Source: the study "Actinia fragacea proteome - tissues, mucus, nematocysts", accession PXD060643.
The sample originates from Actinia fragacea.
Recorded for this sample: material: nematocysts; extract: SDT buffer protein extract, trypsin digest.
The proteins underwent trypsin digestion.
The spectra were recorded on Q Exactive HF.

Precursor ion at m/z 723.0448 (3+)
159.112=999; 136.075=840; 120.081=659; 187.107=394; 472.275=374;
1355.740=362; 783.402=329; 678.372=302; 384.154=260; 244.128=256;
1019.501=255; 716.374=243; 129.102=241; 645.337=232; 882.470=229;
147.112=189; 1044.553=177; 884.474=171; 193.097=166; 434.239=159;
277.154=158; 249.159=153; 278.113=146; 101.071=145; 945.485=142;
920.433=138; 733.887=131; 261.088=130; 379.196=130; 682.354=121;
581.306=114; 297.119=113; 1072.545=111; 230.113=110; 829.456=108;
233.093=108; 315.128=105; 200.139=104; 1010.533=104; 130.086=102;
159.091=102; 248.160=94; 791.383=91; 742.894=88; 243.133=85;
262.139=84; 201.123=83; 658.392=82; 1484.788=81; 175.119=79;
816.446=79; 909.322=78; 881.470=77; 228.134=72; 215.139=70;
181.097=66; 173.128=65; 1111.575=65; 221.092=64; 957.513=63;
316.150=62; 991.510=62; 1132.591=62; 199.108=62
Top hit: SVGYYIEPTIVETKDPLDK
Conf.: 99%
Also possible: none
Mods: none; Monoisotopic mass: 2166.1096 Da; Precursor mass error: +1.4 ppm; Bond coverage: 10 of 18; Protein: Multifunctional fusion protein (LOC116293545, A0A6P8HW32); Precursor neutral mass: 2166.113 Da; Residues the ladder does not order: S1-V2, Y4-I6, P8-I10, T13-D15, P16-L17
Peak labels: 129.10 = y1-H2O, 130.09 = y1-NH3, 136.08 = imm. Y, 147.11 = y1, 159.11 = a2, 181.10 = internal PT-H2O, 187.11 = b2, 193.10 = internal GY-CO, 199.11 = internal PT, 215.14 = internal TI, 221.09 = internal GY, 243.13 = internal IE, 244.13 = b3, 249.16 = internal YI-CO, 262.14 = y2, 277.15 = internal YI, 384.15 = internal GYY, 472.28 = y4, 678.37 = y12 2+, 733.89 = y13-H2O 2+, 742.89 = y13 2+, 816.45 = y7, 945.49 = y8, 1044.55 = y9, 1355.74 = y12, 1484.79 = y13
Likely co-fragmented peptide: YNSADEDNFTQVTTFWTK (3+), giving 248.16 = y2, 278.11 = b2, 434.24 = y3, 581.31 = y4, 682.35 = y5, 783.40 = y6, 882.47 = y7, 909.32 = b8, 1010.53 = y8, 1111.58 = y9